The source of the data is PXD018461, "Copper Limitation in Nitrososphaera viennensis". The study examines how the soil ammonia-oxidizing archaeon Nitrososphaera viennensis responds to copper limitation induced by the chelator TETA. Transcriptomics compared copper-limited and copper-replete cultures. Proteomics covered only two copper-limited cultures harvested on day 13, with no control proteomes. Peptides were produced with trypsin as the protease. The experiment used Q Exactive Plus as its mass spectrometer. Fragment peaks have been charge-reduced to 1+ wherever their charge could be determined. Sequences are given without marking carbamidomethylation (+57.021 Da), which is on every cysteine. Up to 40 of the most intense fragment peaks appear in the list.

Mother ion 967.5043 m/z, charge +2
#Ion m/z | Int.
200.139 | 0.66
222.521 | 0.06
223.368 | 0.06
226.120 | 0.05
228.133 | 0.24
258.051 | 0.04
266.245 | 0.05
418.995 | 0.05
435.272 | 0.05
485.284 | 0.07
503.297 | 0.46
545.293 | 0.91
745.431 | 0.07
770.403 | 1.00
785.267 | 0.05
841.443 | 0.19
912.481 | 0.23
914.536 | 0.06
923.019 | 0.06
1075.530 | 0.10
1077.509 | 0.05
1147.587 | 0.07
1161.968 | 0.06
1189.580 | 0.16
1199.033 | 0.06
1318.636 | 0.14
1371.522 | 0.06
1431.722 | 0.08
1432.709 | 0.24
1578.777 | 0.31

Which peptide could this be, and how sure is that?
NIKFIENYAAPQPATEK
Confidence in the match: firm

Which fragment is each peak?
200.139 a2+, 226.120 int PQ, 228.133 b2+, 485.284 b4-H2O+, 503.297 b4+, 545.293 y5+, 745.431 b6+, 770.403 y7+, 841.443 y8+, 912.481 y9+, 1075.530 y10+, 1147.587 b10-NH3+, 1189.580 y11+, 1318.636 y12+, 1431.722 y13+, 1578.777 y14+

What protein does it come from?
Peptidyl-prolyl cis-trans isomerase (NVIE_012080, A0A060HPH9), residues 208 to 224.

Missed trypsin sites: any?
After K3; 1 in total.

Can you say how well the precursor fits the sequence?
Since the calculated m/z is 967.5045, the error works out to -0.2 ppm.

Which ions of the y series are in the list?
y5, y7, y8, y9, y10, y11, y12, y13 and y14.